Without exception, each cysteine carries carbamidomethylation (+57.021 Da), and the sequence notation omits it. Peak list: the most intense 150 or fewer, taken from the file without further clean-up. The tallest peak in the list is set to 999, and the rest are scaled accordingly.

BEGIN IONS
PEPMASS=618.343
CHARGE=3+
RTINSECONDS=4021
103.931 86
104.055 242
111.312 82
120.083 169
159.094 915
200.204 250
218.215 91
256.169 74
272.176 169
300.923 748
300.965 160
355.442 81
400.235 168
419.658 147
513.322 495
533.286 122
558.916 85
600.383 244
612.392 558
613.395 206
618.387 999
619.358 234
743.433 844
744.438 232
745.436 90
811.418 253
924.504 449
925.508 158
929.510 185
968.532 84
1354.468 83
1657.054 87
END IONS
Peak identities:
imm(M)	104.055
imm(F)	120.083
imm(W)	159.094
y2+	272.176
y3+	400.235
y4+	513.322
y5+	612.392
y5+ iso1	613.395
y6+	743.433
y6+ iso1	744.438
y6+ iso2	745.436
b7+	811.418
b8+	924.504
b8+ iso1	925.508
y7+	929.510
Hits: {"LDHFLANLWMVLQPR": "firm"}
Modifications: none; Elemental formula: C87H133N23O20S; Explained intensity: 58%; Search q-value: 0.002; From protein: Thiamine diphosphokinase (RAK27_17190, A0AAW9K982); Observed mass: 1852.007 Da

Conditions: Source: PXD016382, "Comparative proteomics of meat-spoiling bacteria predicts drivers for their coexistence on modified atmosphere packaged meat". Sample details: material: bacterial cells; medium: meat simulation medium; time: exponential growth phase. The protease used was trypsin. Mass spectrometer: Q Exactive HF-X. Fragmentation method: HCD.